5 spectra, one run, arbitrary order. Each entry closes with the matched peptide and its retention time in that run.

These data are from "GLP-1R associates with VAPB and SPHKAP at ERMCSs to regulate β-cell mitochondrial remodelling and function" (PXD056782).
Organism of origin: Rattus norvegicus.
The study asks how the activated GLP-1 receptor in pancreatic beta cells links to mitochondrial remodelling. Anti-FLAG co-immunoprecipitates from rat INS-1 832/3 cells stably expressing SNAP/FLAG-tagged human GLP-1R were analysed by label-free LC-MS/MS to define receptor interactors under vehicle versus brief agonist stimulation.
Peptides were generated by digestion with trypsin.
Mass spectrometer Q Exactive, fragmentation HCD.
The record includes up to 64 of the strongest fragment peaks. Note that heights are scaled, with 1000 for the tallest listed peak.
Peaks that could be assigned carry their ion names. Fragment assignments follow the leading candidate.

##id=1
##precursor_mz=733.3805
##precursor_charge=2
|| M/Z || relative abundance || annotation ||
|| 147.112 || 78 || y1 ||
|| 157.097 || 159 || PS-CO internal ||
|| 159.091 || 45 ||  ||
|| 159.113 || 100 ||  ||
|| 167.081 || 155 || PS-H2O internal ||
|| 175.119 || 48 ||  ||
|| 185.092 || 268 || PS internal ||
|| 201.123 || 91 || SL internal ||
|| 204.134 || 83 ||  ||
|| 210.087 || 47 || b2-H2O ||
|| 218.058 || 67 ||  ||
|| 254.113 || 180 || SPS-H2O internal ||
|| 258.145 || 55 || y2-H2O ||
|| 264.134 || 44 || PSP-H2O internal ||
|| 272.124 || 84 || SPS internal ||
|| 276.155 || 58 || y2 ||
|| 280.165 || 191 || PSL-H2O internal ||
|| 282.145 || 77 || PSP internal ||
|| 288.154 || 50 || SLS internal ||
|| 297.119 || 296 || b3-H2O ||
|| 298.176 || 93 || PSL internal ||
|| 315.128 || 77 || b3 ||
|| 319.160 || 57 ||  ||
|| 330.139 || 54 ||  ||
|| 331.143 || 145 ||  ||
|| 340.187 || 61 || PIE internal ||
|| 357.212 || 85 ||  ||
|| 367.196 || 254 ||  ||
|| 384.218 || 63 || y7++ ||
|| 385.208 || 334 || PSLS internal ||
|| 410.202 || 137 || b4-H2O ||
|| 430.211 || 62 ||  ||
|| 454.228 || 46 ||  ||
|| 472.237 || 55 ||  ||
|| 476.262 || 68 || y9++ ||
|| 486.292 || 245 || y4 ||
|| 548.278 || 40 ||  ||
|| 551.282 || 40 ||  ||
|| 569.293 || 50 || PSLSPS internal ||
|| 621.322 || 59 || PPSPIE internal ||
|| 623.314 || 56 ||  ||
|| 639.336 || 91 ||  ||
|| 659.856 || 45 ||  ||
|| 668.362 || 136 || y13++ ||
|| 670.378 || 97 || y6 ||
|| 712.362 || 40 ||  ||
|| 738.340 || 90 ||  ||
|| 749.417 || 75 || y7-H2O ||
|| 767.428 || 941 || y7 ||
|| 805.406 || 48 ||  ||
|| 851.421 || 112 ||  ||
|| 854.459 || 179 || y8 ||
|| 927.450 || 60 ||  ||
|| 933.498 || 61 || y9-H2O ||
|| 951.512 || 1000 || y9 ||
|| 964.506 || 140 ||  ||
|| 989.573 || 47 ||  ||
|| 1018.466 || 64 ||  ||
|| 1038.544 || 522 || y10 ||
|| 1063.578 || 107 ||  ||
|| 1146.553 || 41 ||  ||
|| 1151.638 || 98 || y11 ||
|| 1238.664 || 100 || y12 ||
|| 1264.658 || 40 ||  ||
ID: [+43.0058]-SPSLSPSPPSPIEK [90%]
RT (min): 78.0

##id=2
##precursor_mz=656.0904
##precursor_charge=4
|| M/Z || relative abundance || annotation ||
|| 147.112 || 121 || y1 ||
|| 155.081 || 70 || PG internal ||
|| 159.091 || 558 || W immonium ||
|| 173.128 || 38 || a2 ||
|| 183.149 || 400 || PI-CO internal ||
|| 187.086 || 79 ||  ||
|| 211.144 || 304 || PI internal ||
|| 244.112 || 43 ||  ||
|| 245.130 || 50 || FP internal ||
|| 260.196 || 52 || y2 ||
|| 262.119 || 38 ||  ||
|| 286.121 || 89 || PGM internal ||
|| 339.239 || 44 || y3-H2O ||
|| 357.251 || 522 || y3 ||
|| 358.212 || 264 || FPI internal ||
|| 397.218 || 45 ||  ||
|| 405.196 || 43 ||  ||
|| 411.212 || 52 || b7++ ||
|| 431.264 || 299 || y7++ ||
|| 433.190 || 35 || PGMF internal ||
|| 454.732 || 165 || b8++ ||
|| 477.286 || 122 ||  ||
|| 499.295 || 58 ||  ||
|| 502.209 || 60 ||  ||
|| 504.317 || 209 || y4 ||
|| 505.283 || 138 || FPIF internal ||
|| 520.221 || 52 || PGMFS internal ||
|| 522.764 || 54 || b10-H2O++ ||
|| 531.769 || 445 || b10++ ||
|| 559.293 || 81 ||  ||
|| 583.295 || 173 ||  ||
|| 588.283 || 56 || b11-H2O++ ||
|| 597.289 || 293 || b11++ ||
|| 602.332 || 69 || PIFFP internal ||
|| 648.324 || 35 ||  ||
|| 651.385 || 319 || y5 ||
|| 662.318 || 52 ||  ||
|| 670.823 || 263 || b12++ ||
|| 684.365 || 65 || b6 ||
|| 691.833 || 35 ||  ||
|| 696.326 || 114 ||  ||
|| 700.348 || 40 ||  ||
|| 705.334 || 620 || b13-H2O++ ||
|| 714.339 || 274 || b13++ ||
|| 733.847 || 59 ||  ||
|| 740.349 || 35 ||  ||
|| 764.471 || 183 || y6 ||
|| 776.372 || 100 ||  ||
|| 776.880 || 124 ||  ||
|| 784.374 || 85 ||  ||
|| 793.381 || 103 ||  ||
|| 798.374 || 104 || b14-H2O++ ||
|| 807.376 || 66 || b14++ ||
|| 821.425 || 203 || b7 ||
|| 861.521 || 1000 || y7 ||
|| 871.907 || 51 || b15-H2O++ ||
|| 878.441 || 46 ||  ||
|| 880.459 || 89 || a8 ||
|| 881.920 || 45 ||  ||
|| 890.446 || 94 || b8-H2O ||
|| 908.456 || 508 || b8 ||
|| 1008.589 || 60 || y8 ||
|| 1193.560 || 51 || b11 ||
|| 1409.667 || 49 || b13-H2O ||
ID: SIRPETHSPGMFSWFPIFFPIK [99%]
RT (min): 101.9

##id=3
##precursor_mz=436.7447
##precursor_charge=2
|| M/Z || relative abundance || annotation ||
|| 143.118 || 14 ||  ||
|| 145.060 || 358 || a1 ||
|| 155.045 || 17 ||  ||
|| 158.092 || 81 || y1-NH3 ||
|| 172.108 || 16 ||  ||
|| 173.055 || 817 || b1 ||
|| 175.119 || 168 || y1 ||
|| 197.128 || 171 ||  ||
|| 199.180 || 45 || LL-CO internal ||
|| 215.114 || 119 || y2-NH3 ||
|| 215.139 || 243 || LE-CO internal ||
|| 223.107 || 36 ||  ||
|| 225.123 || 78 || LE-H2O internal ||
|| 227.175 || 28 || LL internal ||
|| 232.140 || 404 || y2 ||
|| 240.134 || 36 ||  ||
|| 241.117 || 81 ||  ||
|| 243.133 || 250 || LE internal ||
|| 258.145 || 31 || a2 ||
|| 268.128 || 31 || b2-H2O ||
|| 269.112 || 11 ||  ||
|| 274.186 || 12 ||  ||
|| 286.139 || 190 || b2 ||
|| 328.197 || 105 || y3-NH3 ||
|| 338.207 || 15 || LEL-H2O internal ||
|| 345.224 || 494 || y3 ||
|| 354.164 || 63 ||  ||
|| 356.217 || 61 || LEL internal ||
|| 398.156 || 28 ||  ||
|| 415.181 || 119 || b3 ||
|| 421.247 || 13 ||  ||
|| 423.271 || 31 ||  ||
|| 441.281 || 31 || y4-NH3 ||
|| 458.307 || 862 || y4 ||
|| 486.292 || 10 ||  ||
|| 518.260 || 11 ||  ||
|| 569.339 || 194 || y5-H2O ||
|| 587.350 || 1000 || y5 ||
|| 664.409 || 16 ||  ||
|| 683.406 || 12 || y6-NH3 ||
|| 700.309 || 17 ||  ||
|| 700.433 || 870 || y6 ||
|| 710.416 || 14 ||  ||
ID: [+43.0058]-ELELLGR [90%]
RT (min): 96.5

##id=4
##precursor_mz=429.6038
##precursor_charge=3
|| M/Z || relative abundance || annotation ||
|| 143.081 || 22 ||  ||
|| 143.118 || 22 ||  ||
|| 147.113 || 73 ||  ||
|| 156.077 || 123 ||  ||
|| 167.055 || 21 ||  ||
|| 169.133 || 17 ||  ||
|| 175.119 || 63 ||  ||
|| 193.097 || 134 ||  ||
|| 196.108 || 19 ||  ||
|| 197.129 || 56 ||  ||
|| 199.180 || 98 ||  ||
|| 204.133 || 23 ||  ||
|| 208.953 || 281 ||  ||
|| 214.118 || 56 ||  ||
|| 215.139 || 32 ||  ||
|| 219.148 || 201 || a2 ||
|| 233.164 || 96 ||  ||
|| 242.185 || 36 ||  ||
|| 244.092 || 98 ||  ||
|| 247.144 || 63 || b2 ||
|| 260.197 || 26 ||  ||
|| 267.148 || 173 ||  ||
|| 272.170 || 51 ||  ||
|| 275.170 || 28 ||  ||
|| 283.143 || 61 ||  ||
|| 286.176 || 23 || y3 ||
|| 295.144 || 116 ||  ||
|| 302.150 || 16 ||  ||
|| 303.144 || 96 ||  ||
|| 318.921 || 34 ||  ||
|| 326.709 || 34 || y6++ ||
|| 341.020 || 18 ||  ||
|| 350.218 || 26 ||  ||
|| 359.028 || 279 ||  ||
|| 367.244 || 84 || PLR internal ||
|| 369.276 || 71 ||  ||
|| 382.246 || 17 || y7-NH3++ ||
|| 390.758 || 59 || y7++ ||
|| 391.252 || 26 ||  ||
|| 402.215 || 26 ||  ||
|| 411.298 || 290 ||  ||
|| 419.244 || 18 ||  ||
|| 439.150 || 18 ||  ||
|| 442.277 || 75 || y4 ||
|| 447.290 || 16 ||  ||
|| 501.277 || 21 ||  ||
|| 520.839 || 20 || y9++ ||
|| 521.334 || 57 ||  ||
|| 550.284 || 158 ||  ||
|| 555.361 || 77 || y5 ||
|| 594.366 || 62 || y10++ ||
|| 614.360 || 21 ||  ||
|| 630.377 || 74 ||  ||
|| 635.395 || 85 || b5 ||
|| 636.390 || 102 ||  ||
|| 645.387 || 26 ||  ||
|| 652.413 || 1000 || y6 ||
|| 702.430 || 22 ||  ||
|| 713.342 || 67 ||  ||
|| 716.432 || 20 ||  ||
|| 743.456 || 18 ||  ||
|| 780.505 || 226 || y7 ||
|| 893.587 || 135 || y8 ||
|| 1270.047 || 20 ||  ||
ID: VFFLKPLRPVA [99%]
RT (min): 75.8

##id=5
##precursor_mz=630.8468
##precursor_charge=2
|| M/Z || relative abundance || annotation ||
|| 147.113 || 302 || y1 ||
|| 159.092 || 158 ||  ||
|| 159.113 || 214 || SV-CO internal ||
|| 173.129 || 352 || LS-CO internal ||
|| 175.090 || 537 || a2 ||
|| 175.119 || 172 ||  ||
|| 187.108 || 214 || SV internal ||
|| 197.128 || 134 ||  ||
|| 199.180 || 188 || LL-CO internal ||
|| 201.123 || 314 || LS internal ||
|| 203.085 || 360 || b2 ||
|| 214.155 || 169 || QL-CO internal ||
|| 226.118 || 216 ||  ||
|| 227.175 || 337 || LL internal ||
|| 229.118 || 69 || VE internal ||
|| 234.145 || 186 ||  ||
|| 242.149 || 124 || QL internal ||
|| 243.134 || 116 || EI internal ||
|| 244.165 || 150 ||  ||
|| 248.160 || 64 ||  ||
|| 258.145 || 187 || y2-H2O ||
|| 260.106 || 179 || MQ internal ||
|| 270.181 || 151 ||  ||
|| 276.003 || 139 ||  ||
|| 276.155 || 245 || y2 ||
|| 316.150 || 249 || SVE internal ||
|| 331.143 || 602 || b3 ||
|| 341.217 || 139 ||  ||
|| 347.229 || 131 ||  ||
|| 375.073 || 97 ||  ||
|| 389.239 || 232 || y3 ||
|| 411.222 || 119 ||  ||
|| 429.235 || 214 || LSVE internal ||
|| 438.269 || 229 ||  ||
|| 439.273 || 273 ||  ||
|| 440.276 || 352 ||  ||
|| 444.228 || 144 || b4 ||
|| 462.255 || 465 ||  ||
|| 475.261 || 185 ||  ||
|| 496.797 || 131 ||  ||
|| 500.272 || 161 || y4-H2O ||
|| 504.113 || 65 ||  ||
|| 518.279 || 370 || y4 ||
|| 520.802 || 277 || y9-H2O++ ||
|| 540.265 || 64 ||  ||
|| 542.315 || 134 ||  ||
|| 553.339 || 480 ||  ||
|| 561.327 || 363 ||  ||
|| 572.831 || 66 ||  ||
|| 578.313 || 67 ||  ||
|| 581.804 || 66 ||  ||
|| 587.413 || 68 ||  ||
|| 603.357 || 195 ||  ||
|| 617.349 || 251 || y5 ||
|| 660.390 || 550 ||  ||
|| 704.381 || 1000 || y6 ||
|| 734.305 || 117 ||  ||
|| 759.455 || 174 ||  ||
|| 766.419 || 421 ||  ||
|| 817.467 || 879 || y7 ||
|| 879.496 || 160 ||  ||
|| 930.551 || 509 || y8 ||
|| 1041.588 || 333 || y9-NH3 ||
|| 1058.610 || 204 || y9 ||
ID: AMQLLSVEIEK [99%]
RT (min): 82.5